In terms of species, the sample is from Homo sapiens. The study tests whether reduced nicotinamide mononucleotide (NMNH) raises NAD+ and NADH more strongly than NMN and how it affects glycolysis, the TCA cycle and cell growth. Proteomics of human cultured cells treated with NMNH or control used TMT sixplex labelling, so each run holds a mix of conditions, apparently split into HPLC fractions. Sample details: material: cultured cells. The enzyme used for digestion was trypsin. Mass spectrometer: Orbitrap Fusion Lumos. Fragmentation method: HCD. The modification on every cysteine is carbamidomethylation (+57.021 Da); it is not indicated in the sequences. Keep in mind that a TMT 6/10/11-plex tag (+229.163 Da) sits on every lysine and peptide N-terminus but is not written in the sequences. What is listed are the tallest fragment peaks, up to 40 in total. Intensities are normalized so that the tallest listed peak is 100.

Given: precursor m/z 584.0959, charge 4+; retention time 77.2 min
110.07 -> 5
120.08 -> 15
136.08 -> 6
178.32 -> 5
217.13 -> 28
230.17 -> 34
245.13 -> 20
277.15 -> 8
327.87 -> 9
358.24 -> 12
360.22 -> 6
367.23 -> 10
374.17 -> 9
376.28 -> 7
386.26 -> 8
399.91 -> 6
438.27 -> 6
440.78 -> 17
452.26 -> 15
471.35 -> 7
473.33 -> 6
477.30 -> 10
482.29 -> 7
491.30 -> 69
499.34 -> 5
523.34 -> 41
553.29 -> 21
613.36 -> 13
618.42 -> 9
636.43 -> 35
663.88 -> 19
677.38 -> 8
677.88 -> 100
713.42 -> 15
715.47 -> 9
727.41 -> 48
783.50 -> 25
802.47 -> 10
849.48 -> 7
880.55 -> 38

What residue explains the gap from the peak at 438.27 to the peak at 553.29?
The gap equals 115.02 and corresponds to asparagine (N) with deamidation, which has a residue mass of 115.03.

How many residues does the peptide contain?
14 amino acid residues.

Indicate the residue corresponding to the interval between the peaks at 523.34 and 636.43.
They sit 113.09 apart, and that matches leucine or isoleucine (L/I) (residue mass 113.08).

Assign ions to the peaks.
m/z 110.07: imm H
m/z 120.08: imm F
m/z 217.13: internal-PF-CO
m/z 230.17: cleaved tag
m/z 245.13: internal-PF
m/z 277.15: b3^2+
m/z 327.87: b5^3+
m/z 360.22: b6^3+
m/z 367.23: b1
m/z 374.17: internal-PFE
m/z 438.27: b2
m/z 440.78: y5^2+
m/z 452.26: b8^3+
m/z 471.35: internal-LK
m/z 482.29: b5-H2O^2+
m/z 491.30: b5^2+
m/z 523.34: y2
m/z 553.29: b3
m/z 613.36: b7^2+
m/z 618.42: y3-H2O
m/z 636.43: y3
m/z 677.88: b8^2+
m/z 715.47: internal-PFLK
m/z 727.41: b9^2+
m/z 783.50: y4
m/z 849.48: b11^2+
m/z 880.55: y5

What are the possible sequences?
HAN(+0.98)AKPFEVPFLKF
Certainty: confident, 99%

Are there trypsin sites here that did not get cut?
It contains 1, located after K13.